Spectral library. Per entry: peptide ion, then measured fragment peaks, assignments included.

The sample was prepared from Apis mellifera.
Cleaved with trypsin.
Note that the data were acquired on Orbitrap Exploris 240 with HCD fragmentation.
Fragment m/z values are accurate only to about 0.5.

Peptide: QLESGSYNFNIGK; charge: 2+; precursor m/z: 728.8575
129.2   56 (y1-H2O)
130.2   27
136.2   50 (Y immonium)
147.2   36 (y1)
159.1   22
169.2   25
171.1   22
173.1   21
175.2   25
183.2   21
185.3   57
186.2   33
187.2   60
196.2   32
197.2   100
199.2   49
200.2   24
201.2   35
204.3   58 (y2)
213.2   31
214.2   74 (a2)
215.2   37
216.2   27
224.2   28 (b2-H2O)
225.2   32 (b2-NH3)
227.2   31
228.2   32
229.2   20
230.2   20
235.1   21
242.2   39 (b2)
243.2   26
244.2   36
258.2   25
262.2   27
272.2   19
283.2   20
284.2   19
285.2   27
286.2   21
300.2   21 (y3-NH3)
312.2   26
317.3   27 (y3)
328.2   22
331.3   21
339.2   25
343.2   27 (a3)
353.3   31 (b3-H2O)
357.3   19
359.2   20
369.2   20
370.3   21
371.3   46 (b3)
397.3   28
399.3   30
414.3   26 (y4-NH3)
418.3   20
431.2   27 (y4)
452.3   38
456.2   20
470.3   22
482.2   20
527.3   22
711.5   20
Confidence in the match: 0.99

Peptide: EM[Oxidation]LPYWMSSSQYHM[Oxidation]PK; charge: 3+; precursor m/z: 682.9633
147.2   19 (y1)
159.2   37 (W immonium)
167.2   31
180.1   12
183.2   66
185.2   23
187.2   21
191.2   12
195.1   31
196.2   44
197.2   15
208.1   15
211.2   42
213.2   34
215.2   20
226.2   28 (y2-H2O)
233.2   84
244.2   59 (y2)
245.2   13
257.3   23
259.2   100 (b2-H2O)
260.1   14
261.2   63
277.2   57 (b2)
279.2   23
283.3   14
285.2   12
294.3   23
307.1   30
312.3   41
322.2   15
327.3   16
328.2   23
350.2   13
372.2   18 (b3-H2O)
390.2   15 (b3)
391.3   20 (y3)
397.3   13
420.3   29
427.3   12
447.3   39
448.3   12
468.3   16
479.3   14
491.4   12
496.3   30
497.3   12
508.4   16
519.4   22
528.3   12 (y4)
691.4   17 (y5)
739.5   51
740.5   27
838.5   16
895.5   14
939.6   14
993.5   12 (y8)
1016.6   24
1080.6   26 (y9)
1081.6   12 (y9 M+1)
1147.6   14
1153.7   16
1154.7   15
1211.7   15 (y10)
Confidence in the match: 0.99

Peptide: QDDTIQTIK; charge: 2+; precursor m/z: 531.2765
102.2   19
110.1   44
120.2   59
129.3   78 (y1-H2O)
130.2   61
133.1   29
136.1   68
142.2   23
147.2   100 (y1)
157.1   26
159.2   20
169.2   24
173.2   33
175.2   85
181.2   27
185.2   38
187.2   81
197.2   56
198.2   19
199.2   44
200.2   20
201.2   28
203.2   45
204.2   25
212.2   21
213.2   23
215.2   58
216.2   22
226.2   37 (b2-H2O)
227.2   52 (b2-NH3)
228.2   23
230.2   21
231.1   30
234.2   24
242.2   20 (y2-H2O)
243.2   19
244.2   53 (b2)
260.3   27 (y2)
272.3   21
286.2   24
288.2   19
326.2   31
342.2   19 (b3-NH3)
343.3   21 (y3-H2O or y6-H2O++)
344.3   26 (y3-NH3)
357.3   19
359.3   19 (b3)
361.3   33 (y3)
425.2   31
443.1   28 (b4-NH3)
471.3   24 (y4-H2O)
472.3   41
475.4   43
489.4   35 (y4)
513.4   26
514.3   22
602.5   28 (y5)
604.3   41
703.5   20 (y6)
717.5   41
818.4   22 (y7)
846.5   49
847.5   26
947.5   25
Confidence in the match: 0.99